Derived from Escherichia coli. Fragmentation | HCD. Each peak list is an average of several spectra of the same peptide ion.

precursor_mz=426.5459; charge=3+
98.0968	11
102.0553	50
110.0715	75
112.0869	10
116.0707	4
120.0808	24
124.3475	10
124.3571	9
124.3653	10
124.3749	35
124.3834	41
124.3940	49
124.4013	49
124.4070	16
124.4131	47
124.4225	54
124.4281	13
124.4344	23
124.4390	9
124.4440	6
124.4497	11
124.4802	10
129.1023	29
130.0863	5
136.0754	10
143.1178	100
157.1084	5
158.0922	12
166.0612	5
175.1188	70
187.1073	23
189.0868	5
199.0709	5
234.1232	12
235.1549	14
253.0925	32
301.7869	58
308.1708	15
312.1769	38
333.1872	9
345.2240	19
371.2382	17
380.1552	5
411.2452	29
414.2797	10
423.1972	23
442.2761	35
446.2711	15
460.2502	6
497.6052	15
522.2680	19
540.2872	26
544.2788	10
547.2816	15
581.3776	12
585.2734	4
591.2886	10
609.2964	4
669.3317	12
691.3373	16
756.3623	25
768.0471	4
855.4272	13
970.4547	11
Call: [+57.0215]-LHDVSEEVHR, tentative, 60%; else LH[+57.0215]DVSEEVHR, tentative, 40%
The peaks do not settle the modification site.
Protein: RNA polymerase sigma factor RpoD (rpoD, P00579)
Protein positions: 330-339
Taxon: Escherichia coli
Annotation (first sequence): a1 at 143.1178, immonium H at 110.0715, y1 at 175.1188, immonium E at 102.0553, y2 at 312.1769, y3 at 411.2452, y4 at 540.2872, y6 at 756.3623, b3 at 423.1972, b4 at 522.2680, b2 at 308.1708, y7 at 855.4272, y1-NH3 at 158.0922, y5 at 669.3317, y8 at 970.4547, b5-H2O at 591.2886, immonium R-NH3 at 112.0869, y1-H2O at 157.1084, b5 at 609.2964